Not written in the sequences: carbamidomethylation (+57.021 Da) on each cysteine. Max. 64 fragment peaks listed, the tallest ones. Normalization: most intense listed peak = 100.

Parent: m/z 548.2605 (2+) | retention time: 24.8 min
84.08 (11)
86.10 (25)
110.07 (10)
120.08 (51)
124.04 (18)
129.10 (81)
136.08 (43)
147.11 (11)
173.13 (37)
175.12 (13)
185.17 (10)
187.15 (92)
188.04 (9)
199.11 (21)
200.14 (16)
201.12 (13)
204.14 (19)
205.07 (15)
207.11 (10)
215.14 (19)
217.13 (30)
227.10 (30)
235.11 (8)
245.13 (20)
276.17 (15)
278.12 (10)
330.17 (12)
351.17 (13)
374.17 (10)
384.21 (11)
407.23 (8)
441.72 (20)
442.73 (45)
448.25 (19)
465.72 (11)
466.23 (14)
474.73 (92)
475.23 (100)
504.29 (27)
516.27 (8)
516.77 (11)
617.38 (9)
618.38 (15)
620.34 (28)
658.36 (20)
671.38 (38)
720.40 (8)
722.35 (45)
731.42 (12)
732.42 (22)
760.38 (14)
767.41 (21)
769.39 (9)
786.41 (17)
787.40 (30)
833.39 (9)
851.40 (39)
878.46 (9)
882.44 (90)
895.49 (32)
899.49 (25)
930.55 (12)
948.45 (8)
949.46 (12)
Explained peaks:
- y1, 147.11
- y2, 204.14
- y3, 351.17
- y7, 722.35
- y8, 851.40
- y9, 948.45
- y9 2+, 474.73
- b2, 245.13
- b3, 374.17
- y1-H2O, 129.10
- y7-CH4SO, 658.36
- y8-CH4SO, 787.40
- y8-H2O, 833.39
- y9-CH4SO 2+, 442.73
- y9-H2O 2+, 465.72
- a2, 217.13
- p-CH4SO 2+, 516.27
- K-NH3 immonium, 84.08
- F immonium, 120.08
- y9 2+ 13C, 475.23
Best candidate: FPEGTNVM(+15.99)GK [very high]
Mods: oxidation on M8
Molecular formula: C47H74N12O16S
Precursor mass error: -0.2 ppm
Matched intensity: 42%
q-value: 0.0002
Further peaks fit a co-eluting peptide: TIDFSKETR, 2+, precursor 548.78. Ions: y1 175.12, b2 215.14, y2 276.17, b3 330.17, y5 620.34, y6 767.41, y7 882.44

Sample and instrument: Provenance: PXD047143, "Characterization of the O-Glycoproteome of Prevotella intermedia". Organism: Prevotella intermedia ATCC 25611 = DSM 20706. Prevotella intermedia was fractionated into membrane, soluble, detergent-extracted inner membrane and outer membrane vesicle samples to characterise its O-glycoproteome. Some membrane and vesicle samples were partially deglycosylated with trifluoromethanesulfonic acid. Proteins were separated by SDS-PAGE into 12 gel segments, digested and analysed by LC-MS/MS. Sample details: strain: ATCC 25611. Protease: trypsin. Analysis was carried out on Orbitrap Fusion Lumos.